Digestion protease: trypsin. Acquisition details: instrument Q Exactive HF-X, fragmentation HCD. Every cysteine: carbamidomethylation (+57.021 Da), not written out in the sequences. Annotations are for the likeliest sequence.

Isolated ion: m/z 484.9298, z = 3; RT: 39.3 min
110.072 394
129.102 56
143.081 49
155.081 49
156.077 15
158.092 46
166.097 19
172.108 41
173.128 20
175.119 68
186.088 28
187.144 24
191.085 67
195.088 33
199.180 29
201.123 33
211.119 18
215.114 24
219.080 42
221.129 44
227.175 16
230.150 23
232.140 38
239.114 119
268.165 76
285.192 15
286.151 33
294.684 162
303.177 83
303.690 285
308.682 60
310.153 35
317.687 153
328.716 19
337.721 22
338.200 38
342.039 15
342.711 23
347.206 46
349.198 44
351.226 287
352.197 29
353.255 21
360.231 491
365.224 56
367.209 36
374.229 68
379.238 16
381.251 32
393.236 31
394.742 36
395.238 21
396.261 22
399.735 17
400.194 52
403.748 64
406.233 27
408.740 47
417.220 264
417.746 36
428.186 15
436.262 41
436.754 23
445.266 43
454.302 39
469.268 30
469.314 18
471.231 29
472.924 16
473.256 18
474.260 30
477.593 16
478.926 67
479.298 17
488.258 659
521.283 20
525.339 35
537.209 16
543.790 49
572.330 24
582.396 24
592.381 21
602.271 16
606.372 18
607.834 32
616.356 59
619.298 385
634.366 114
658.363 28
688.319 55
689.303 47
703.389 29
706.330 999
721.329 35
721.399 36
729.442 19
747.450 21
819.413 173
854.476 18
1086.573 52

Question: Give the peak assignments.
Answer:
- y1, 175.12
- y2, 232.14
- y3, 303.18
- y4, 417.22
- y5, 488.26
- y6, 619.30
- y6 2+, 310.15
- y7, 706.33
- y8, 819.41
- y11, 1086.57
- y11 2+, 543.79
- y12 2+, 607.83
- y13 2+, 658.36
- b2, 239.11
- b3, 367.21
- b5, 521.28
- b6, 634.37
- b6 2+, 317.69
- b7, 747.45
- b7 2+, 374.23
- b8 2+, 417.75
- y1-NH3, 158.09
- y2-NH3, 215.11
- y3-NH3, 286.15
- y4-NH3, 400.19
- y5-NH3, 471.23
- y6-NH3, 602.27
- y7-H2O, 688.32
- y7-NH3, 689.30
- b3-H2O, 349.20
- b6-H2O, 616.36
- b6-H2O 2+, 308.68
- b7-H2O, 729.44
- b7-H2O 2+, 365.22
- b8-H2O 2+, 408.74
- b9-H2O 2+, 474.26
- a2, 211.12
- a6, 606.37
- p-H2O 3+, 478.93
- internal-PG, 155.08
- internal-LS-CO, 173.13
- internal-AN, 186.09
- internal-SM-CO, 191.09
- internal-LL-CO, 199.18
- internal-LS, 201.12
- internal-SM, 219.08
- internal-LL, 227.18
- internal-TK, 230.15
- internal-PGL, 268.17
- internal-PGLL, 381.25
- internal-KPGL, 396.26
- imm. H, 110.07

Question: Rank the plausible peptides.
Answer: HTKPGLLSMANAGR [0.99]

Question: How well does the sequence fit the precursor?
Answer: We calculate m/z 484.9295, so the error is +0.6 ppm.